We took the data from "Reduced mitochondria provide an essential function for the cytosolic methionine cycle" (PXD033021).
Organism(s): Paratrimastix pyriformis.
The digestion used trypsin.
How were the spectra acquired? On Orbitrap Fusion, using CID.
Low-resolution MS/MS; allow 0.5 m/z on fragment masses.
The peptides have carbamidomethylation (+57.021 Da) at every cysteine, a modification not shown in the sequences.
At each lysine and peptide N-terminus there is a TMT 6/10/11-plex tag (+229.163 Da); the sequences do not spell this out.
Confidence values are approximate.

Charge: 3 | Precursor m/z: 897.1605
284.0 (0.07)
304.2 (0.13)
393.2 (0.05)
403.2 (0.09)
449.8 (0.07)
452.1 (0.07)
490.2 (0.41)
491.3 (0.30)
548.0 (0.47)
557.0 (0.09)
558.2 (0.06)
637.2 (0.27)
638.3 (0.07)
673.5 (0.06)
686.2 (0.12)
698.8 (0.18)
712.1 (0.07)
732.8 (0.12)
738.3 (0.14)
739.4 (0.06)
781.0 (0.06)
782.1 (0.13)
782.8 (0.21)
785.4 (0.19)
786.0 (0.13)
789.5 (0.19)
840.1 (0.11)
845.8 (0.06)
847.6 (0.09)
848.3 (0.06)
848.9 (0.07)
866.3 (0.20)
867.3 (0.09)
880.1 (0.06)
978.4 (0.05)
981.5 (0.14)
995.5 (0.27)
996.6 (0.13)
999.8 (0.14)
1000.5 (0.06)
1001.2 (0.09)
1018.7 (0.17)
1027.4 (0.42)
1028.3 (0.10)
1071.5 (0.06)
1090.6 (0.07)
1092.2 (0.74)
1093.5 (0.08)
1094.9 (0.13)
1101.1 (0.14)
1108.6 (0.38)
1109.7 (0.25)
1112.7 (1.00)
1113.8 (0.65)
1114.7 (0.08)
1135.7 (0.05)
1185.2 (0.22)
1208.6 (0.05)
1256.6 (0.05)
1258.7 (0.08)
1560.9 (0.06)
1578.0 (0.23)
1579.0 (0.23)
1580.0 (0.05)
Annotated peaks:
mz,ion
1112.7,b8
1113.8,b8 isotope
1027.4,b17^2
490.2,y4
1108.6,y9
637.2,y5
995.5,y8
1109.7,y9 isotope
1578.0,y14
1579.0,y14 isotope
866.3,y7
789.5,y14^2
785.4,b5
698.8,b11^2
981.5,b7-H2O
738.3,y6
1101.1,b18^2
999.8,b7
996.6,y8 isotope
304.2,y2
686.2,b4
557.0,b8^2
867.3,y7 isotope
403.2,y3
1090.6,y9-H2O
638.3,y5 isotope
739.4,y6 isotope
845.8,y15^2
978.4,y8-NH3
Rank 1: SLQQVLTLPDASVLEQTFSVER
Probability correct: 99%
Calculated monoisotopic mass: 2688.4537 Da
Share of listed intensity explained: 60%
Backbone bonds with an ion: 13 of 21
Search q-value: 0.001
From protein: HECT-type E3 ubiquitin transferase (PAPYR_6785, A0ABQ8ULL0)
Position in protein: 547-568
Organism: Paratrimastix pyriformis
Measured neutral mass: 2688.460 Da
Stretches of unproven order: S1-Q4, L6-T7, P9-A11, S12-V13, E21-R22